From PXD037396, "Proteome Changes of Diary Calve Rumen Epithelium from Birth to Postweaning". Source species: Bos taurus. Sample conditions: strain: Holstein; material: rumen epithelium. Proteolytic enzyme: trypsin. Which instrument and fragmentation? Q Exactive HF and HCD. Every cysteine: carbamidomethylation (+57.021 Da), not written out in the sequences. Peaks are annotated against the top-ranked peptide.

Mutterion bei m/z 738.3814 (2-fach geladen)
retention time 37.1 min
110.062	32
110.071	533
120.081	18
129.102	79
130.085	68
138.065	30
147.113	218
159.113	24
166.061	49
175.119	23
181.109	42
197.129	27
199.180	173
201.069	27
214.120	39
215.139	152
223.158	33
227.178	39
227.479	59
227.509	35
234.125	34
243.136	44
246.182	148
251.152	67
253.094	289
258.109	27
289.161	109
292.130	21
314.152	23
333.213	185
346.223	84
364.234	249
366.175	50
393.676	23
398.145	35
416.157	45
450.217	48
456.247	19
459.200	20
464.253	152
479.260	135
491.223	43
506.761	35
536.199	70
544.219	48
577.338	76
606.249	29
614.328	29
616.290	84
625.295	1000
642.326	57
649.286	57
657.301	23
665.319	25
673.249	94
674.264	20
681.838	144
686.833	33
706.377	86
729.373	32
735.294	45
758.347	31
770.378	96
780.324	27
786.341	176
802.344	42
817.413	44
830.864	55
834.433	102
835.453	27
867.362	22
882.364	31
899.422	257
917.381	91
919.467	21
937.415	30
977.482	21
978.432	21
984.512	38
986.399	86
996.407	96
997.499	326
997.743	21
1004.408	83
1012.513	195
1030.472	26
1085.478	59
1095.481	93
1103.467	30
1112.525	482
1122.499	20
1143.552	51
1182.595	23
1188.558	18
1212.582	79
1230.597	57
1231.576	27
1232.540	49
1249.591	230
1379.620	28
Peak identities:
147.11	y1 +K
246.18	y2 +V
333.21	y3 +S
464.25	y4 +M
577.34	y5 +L
706.38	y6 +E
834.43	y7 +Q
997.50	y8 +Y
1112.53	y9 +D
1249.59	y10 +H
625.30	y10^2
681.84	y11^2 +L
227.18	b2 +LL
364.23	b3 +H
479.26	b4 +D
642.33	b5 +Y
770.38	b6 +Q
899.42	b7 +E
450.22	b7^2
1012.51	b8 +L
506.76	b8^2
1143.55	b9 +M
1230.60	b10 +S
665.32	b11^2 +V
129.10	y1-H2O
130.09	y1-NH3
817.41	y7-NH3
1231.58	y10-H2O
1232.54	y10-NH3
616.29	y10-H2O^2
346.22	b3-H2O
1212.58	b10-H2O
199.18	a2
614.33	a5
984.51	a8
729.37	precursor-H2O^2
251.15	internal-LH
253.09	internal-HD
258.11	internal-QE
292.13	internal-YQ
366.18	internal-LHD
416.16	internal-HDY
536.20	internal-DYQE
544.22	internal-HDYQ
110.07	immonium H
What it could be:
1) LLHDYQELMSVK (confident)
Modifications: none; Calculated monoisotopic mass: 1474.7490 Da; Matched intensity: 72%; Protein: Keratin, type II cytoskeletal 78 (KRT78, A6QNX5); Residues: 386-397; Order not shown by the fragments: none
Likely interfering peptide: EIVNVGHSFHVNFEDSDNR (3+), giving y1 175.12, b2 243.14, y2 289.16, b4 456.25, y4 491.22, y5 606.25, y6 735.29, y7 882.36, y8 996.41